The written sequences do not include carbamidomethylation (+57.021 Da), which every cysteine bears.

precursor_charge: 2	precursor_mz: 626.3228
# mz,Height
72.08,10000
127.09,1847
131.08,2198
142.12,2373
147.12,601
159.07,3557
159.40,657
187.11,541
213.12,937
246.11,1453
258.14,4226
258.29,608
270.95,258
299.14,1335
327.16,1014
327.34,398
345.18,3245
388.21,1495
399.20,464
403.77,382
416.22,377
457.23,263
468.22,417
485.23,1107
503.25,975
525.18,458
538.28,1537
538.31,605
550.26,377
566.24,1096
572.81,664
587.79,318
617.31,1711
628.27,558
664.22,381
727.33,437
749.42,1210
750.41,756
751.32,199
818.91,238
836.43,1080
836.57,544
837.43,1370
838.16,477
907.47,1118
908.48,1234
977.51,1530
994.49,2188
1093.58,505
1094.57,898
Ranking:
1. SAVSASGTTETLK (0.75)
Precursor neutral mass: 1250.631 Da
Marked peaks: y7 (749.42), y8 (836.43), y9 (907.47), y10 (994.49), y11 (1093.58), b2 (159.07), b3 (258.14), b4 (345.18), b5 (416.22), b6 (503.25), y11-H2O(2+) (538.28), b4-H2O (327.16), b6-H2O (485.23), a2 (131.08), precursor-H2O(2+) (617.31), internal-VS (187.11), internal-SAS (246.11), imm(V) (72.08), y9 M+1 (908.48)

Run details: The peptides come from proteins digested with trypsin. Dissociation method: CID.